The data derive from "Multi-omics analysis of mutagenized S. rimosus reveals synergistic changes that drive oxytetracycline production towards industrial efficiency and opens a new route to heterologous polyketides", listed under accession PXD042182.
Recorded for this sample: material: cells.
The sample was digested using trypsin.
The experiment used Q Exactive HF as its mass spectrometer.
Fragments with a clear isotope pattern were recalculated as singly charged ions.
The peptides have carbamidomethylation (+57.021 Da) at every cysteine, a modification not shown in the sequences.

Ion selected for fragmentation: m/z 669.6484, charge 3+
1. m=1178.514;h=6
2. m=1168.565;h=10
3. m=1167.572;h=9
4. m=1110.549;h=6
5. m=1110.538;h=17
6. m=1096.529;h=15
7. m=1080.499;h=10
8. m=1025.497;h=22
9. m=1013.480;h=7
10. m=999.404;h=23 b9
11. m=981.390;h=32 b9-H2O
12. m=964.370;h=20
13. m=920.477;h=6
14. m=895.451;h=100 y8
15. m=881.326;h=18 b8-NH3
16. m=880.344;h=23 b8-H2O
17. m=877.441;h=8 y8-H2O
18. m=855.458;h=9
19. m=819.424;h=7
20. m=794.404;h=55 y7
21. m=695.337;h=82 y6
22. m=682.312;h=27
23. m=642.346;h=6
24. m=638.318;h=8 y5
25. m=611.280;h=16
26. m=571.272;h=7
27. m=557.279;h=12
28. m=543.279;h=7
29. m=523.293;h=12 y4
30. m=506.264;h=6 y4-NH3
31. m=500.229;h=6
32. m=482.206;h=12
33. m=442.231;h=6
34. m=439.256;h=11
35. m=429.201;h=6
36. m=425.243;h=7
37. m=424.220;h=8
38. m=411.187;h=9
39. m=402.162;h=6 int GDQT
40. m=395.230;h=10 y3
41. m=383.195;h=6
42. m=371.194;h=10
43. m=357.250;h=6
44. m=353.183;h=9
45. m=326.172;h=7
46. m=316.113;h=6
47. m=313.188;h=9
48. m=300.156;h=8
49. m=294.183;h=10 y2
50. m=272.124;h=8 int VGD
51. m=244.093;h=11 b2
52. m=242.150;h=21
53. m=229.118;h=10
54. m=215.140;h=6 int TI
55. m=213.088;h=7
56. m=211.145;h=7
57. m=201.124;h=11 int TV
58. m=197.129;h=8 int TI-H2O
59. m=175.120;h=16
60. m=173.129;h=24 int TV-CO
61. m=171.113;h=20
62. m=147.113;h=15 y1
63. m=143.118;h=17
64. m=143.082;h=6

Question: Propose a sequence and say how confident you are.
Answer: QDVSHTDDTITVGDQTFK
Estimated probability: 0.99

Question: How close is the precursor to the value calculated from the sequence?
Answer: The m/z should be 669.6482 in theory, so the error is +0.2 ppm.

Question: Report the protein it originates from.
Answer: Glyceraldehyde-3-phosphate dehydrogenase 2 (gap2, A0ABY3Z951), residues 57 to 74.

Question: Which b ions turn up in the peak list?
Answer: b2 and b9.